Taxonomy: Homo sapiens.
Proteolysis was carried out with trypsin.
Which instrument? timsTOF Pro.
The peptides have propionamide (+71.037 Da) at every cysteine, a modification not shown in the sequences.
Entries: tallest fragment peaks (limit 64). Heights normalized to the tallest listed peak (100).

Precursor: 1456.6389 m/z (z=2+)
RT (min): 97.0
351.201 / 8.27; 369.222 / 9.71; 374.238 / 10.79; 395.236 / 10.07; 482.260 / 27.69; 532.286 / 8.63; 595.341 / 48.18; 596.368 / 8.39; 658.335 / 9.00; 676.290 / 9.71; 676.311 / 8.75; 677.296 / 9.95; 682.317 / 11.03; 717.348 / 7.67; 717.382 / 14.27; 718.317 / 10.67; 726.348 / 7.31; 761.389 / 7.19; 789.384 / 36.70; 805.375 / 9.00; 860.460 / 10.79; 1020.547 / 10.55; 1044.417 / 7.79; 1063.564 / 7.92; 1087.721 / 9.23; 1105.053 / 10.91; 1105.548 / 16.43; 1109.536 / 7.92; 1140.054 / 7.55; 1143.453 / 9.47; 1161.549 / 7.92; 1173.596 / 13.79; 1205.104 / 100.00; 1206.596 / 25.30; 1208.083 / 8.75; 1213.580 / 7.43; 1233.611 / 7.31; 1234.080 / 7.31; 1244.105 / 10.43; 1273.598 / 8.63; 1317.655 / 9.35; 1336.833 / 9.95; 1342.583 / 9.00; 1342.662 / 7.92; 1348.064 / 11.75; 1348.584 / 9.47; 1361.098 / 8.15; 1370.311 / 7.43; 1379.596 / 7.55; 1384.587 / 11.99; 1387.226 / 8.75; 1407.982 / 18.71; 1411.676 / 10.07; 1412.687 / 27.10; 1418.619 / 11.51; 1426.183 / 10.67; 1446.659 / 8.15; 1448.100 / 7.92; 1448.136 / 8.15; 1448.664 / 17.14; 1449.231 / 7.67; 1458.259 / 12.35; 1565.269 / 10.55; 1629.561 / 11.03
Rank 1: FAENDVIGCFADFECGNDVELSFTK
Match confidence: 0.90
Explained intensity: 18%
Bond coverage: 6 of 24
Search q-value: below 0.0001
Taxon: Homo sapiens
Order not fixed by the main ion series: F1-V6, G8-C15, G16-E20, F23-K25
Identified fragments:
351.201 / 8.27 = ?; 369.222 / 9.71 = ?; 374.238 / 10.79 = ?; 395.236 / 10.07 = y3; 482.260 / 27.69 = y4; 532.286 / 8.63 = ?; 595.341 / 48.18 = y5; 596.368 / 8.39 = ?; 658.335 / 9.00 = ?; 676.290 / 9.71 = b6; 676.311 / 8.75 = ?; 677.296 / 9.95 = ?; 682.317 / 11.03 = ?; 717.348 / 7.67 = ?; 717.382 / 14.27 = ?; 718.317 / 10.67 = ?; 726.348 / 7.31 = ?; 761.389 / 7.19 = ?; 789.384 / 36.70 = b7; 805.375 / 9.00 = ?; 860.460 / 10.79 = ?; 1020.547 / 10.55 = ?; 1044.417 / 7.79 = ?; 1063.564 / 7.92 = ?; 1087.721 / 9.23 = ?; 1105.053 / 10.91 = ?; 1105.548 / 16.43 = ?; 1109.536 / 7.92 = y10; 1140.054 / 7.55 = ?; 1143.453 / 9.47 = ?; 1161.549 / 7.92 = ?; 1173.596 / 13.79 = ?; 1205.104 / 100.00 = ?; 1206.596 / 25.30 = ?; 1208.083 / 8.75 = ?; 1213.580 / 7.43 = ?; 1233.611 / 7.31 = ?; 1234.080 / 7.31 = ?; 1244.105 / 10.43 = ?; 1273.598 / 8.63 = ?; 1317.655 / 9.35 = ?; 1336.833 / 9.95 = ?; 1342.583 / 9.00 = ?; 1342.662 / 7.92 = ?; 1348.064 / 11.75 = ?; 1348.584 / 9.47 = ?; 1361.098 / 8.15 = ?; 1370.311 / 7.43 = ?; 1379.596 / 7.55 = ?; 1384.587 / 11.99 = ?; 1387.226 / 8.75 = ?; 1407.982 / 18.71 = ?; 1411.676 / 10.07 = ?; 1412.687 / 27.10 = ?; 1418.619 / 11.51 = ?; 1426.183 / 10.67 = ?; 1446.659 / 8.15 = ?; 1448.100 / 7.92 = ?; 1448.136 / 8.15 = precursor-NH3²⁺; 1448.664 / 17.14 = ?; 1449.231 / 7.67 = ?; 1458.259 / 12.35 = ?; 1565.269 / 10.55 = ?; 1629.561 / 11.03 = ?